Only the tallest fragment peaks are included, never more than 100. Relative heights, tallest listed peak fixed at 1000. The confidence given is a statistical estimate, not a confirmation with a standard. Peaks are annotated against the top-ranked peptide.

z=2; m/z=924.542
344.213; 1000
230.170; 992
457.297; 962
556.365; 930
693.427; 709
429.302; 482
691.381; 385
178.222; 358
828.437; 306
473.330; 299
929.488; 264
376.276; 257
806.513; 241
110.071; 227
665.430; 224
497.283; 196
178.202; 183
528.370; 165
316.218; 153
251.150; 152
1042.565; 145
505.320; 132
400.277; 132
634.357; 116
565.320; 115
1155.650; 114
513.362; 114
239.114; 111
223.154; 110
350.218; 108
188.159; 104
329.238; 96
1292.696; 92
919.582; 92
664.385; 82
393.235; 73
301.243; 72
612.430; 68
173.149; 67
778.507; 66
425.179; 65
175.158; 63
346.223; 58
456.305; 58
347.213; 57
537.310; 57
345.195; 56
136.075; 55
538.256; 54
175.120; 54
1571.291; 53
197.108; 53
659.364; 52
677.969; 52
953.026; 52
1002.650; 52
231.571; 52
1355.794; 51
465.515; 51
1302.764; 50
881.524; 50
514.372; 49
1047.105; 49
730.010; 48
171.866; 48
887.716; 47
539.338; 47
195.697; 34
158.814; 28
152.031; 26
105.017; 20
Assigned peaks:
376.276 y1 +K(tmt)
505.320 y2 +E
634.357 y3 +E
691.381 y4 +G
828.437 y5 +H
929.488 y6 +T
1042.565 y7 +I
1155.650 y8 +I
1292.696 y9 +H
344.213 b1 +(tmt)-N
457.297 b2 +L
556.365 b3 +V
693.427 b4 +H
806.513 b5 +I
919.582 b6 +I
539.338 b3-NH3
316.218 a1
429.302 a2
528.370 a3
665.430 a4
778.507 a5
223.154 int HI-CO
239.114 int TH
251.150 int HI
350.218 int LVH
425.179 int THGE
110.071 imm(H)
230.170 whole tag
Match: (tmt)-NLVHIITHGEEK(tmt) [firm]
Modifications: a TMT 6/10/11-plex tag on the N-terminus and a TMT 6/10/11-plex tag on K12
Chemical formula: C77[13C]8H140N20[15N]2O23
Calculated monoisotopic mass: 1847.0671 Da
Bonds covered: 11 of 11
Protein match: Myosin regulatory light chain 2, ventricular/cardiac muscle isoform (Myl2, P51667)
Location: 154-165
Observed mass: 1847.069 Da
Residues whose order the peaks leave open: none

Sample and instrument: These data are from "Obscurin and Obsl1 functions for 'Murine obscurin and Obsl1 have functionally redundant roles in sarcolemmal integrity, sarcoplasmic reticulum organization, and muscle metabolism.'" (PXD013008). The sample under study is from Mus musculus. Experimental condition: run type: fraction series; material: soleus muscle. enzyme=trypsin. For these measurements the instrument was LTQ Orbitrap Elite and fragmentation was done by HCD.